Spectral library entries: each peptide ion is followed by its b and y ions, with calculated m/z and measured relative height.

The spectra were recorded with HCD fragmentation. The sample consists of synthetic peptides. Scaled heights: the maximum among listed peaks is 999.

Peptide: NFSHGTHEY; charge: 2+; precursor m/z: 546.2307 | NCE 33
182.081 438 y_1
262.119 471 b_2
349.151 168 b_3
372.159 326 y_6^2
391.172 539 b_7^2
415.675 427 y_7^2
448.183 370 y_3
455.694 449 b_8^2
486.210 112 b_4
489.209 202 y_8^2
549.230 101 y_4
606.252 719 y_5
644.279 236 b_6
743.311 640 y_6
781.338 258 b_7
830.343 999 y_7
910.380 67 b_8

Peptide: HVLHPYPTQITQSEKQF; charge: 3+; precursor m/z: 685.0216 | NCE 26
166.086 333 y_1
294.145 222 y_2
374.200 222 b_6^2
422.240 222 y_3
473.251 111 b_8^2
487.278 222 b_4
537.280 999 b_9^2
593.822 444 b_10^2
638.314 333 y_5
644.346 222 b_11^2
653.836 111 y_11^2
708.375 222 b_12^2
747.394 111 b_6
766.373 222 y_6
816.412 222 b_14^2
867.421 555 y_7
880.460 333 b_15^2
944.489 222 b_16^2
945.494 111 b_8
980.505 222 y_8
1073.553 222 b_9

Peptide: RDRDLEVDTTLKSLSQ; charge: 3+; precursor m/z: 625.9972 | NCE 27
147.076 545 y_1
234.108 227 y_2
272.135 454 b_2
328.677 15 b_5^2
338.205 136 y_6^2
347.193 45 y_3
393.199 106 b_6^2
434.225 30 y_4
439.253 242 y_8^2
442.733 61 b_7^2
500.246 711 b_8^2
543.263 15 b_4
546.301 30 y_10^2
550.770 61 b_9^2
562.320 121 y_5
601.294 318 b_10^2
657.836 999 b_11^2
667.364 61 y_12^2
675.404 30 y_6
721.884 651 b_12^2
724.878 30 y_13^2
765.400 182 b_13^2
802.928 30 y_14^2
821.942 151 b_14^2
860.442 30 y_15^2
865.458 91 b_15^2
877.499 91 y_8
992.526 45 y_9
999.485 15 b_8
1333.721 45 y_12

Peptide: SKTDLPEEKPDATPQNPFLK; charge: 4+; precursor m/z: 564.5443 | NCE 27
147.113 80 y_1
216.134 130 b_2
252.663 70 y_4^2
260.197 50 y_2
273.150 10 b_5^2
309.684 10 y_5^2
317.182 20 b_3
321.676 40 b_6^2
386.198 20 b_7^2
407.265 30 y_3
422.240 999 y_7^2
432.209 130 b_4
437.886 10 b_12^3
471.568 20 b_13^3
472.764 30 y_8^2
503.919 20 b_14^3
504.318 350 y_4
545.293 549 b_5
570.961 60 y_15^3
584.620 20 b_16^3
614.322 10 y_11^2
618.361 390 y_5
620.806 80 b_11^2
656.325 340 b_12^2
706.849 400 b_13^2
742.891 20 y_13^2
746.420 140 y_6
755.375 10 b_14^2
771.388 50 b_7
807.412 20 y_14^2
819.404 70 b_15^2
843.472 529 y_7
855.938 40 y_15^2
876.426 50 b_16^2
900.431 60 b_8
1028.526 20 b_9

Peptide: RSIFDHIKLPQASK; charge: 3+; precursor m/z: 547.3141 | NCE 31
147.113 470 y_1
234.145 235 y_2
305.182 118 y_3
378.693 999 b_6^2
435.235 176 b_7^2
442.782 118 y_8^2
499.283 294 b_8^2
511.311 411 y_9^2
530.293 588 y_5
555.825 353 b_9^2
619.320 823 b_5
643.377 294 y_6
668.380 59 b_11^2
703.899 235 b_12^2
747.415 118 b_13^2
756.379 529 b_6
771.472 705 y_7
869.463 118 b_7
884.556 118 y_8
997.558 118 b_8

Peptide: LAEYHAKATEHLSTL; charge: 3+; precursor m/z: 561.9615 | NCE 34
132.102 589 y_1
185.128 839 b_2
233.150 490 y_2
314.171 250 b_3
320.182 80 y_3
477.234 50 b_4
500.277 40 y_9^2
604.325 290 y_11^2
614.293 80 b_5
626.309 999 b_11^2
682.852 130 b_12^2
685.330 150 b_6
685.857 180 y_12^2
726.367 110 b_13^2
750.378 320 y_13^2
776.891 190 b_14^2
785.897 519 y_14^2
800.415 110 y_7
871.452 100 y_8
999.547 220 y_9
1070.584 190 y_10
1207.643 70 y_11

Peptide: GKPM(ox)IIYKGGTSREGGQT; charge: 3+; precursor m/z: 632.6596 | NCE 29
120.066 90 y_1
186.124 350 b_2
410.225 10 b_7^2
539.268 60 y_11^2
543.296 30 b_5
620.799 50 y_12^2
647.311 20 y_6
656.380 50 b_6
677.341 50 y_13^2
733.884 130 y_14^2
807.401 110 y_15^2
819.443 80 b_7
824.927 120 b_16^2
835.390 40 y_8
855.928 999 y_16^2
888.957 80 b_17^2
892.412 70 y_9
947.538 20 b_8
949.433 370 y_10
1077.528 80 y_11
1240.592 70 y_12
1353.676 20 y_13

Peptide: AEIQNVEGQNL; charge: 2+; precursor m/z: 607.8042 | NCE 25
132.102 210 y_1
201.087 529 b_2
246.145 859 y_2
314.171 340 b_3
374.203 80 y_3
431.225 280 y_4
442.230 340 b_4
556.273 400 b_5
560.267 619 y_5
655.341 999 b_6
659.336 170 y_6
773.379 240 y_7
784.384 420 b_7
841.405 150 b_8
901.437 150 y_8
969.464 350 b_9
1014.521 30 y_9
1083.506 210 b_10

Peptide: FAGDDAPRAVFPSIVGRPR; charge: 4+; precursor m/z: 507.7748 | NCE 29
219.113 80 b_2
441.269 20 y_8^2
485.294 10 y_4
508.304 110 y_14^3
546.646 100 y_15^3
584.363 10 y_5
584.988 40 y_16^3
603.995 999 y_17^3
627.674 579 y_18^3

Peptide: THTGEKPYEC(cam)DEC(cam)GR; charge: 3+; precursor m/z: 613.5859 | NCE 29
175.119 20 y_1
232.140 20 y_2
239.114 649 b_2
340.162 80 b_3
376.190 20 b_7^2
392.171 50 y_3
457.722 30 b_8^2
521.214 90 y_4
522.243 30 b_9^2
526.226 30 b_5
593.219 220 y_9^2
602.259 30 b_10^2
636.241 70 y_5
654.321 30 b_6
657.266 130 y_10^2
659.772 30 b_11^2
750.298 250 y_12^2
796.271 160 y_6
800.822 999 y_13^2
925.314 140 y_7
1088.377 60 y_8
1185.430 380 y_9

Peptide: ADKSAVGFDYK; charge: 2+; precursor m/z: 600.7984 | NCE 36
147.113 380 y_1
187.071 70 b_2
310.176 999 y_2
315.166 140 b_3
402.198 160 b_4
425.203 260 y_3
473.235 100 b_5
507.766 60 y_9^2
565.280 20 y_10^2
572.271 140 y_4
629.293 490 y_5
728.361 310 y_6
799.398 310 y_7
886.430 589 y_8
891.421 60 b_9
1014.525 50 y_9